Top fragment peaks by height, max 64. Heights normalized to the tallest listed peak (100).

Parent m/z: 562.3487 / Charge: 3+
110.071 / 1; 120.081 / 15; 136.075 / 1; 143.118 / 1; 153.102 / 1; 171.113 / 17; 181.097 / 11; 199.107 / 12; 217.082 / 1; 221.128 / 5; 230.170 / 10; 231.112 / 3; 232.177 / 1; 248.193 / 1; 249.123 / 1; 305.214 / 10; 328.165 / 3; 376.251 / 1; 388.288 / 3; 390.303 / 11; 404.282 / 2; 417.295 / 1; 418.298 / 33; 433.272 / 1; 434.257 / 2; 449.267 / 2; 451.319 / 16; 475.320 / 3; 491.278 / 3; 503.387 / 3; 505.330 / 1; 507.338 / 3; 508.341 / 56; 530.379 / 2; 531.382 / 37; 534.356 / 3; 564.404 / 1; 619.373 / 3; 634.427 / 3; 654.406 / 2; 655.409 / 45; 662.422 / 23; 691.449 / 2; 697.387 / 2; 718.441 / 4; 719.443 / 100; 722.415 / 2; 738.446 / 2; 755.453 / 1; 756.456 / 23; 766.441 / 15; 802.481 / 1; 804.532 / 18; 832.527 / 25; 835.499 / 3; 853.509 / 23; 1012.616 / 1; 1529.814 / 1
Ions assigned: y1 (451.319), y2 (508.341), y3 (655.409), y4 (756.456), y5 (853.509), b1 (418.298), b2 (531.382), b3 (662.422), b4 (719.443), b5 (832.527), y4-18 (738.446), y5-18 (835.499), b7-18 (1012.616), a1 (390.303), a2 (503.387), a3 (634.427), a4 (691.449), a5 (804.532), int. GI-28 (143.118), int. GI (171.113), int. PT-18 (181.097), int. PT (199.107), int. TF-28 (221.128), int. TF-18 (231.112), int. TF (249.123), immonium F (120.081), whole tag (305.214)
Rank 1: [TMTpro]-LLMGIPTFGK[TMTpro]
Estimated probability: 0.99
Chemical formula: C67[13C]14H135N13[15N]4O18S | Intensity explained: 86% | Cleavages seen: 9 of 9 | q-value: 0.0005 | From protein: Chitinase-3-like protein 1 (Chi3l1, Q61362) | Position in protein: 263-272 | Protein's organism: Mus musculus | Observed mass: 1684.024 Da

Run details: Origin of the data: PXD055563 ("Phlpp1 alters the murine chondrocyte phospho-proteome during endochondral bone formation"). Source species: Mus musculus. Sample details: material: chondrocytes; extract: total protein (unenriched); fraction: 09. Proteins were subjected to digestion with trypsin. The measurements were made on Orbitrap Fusion Lumos.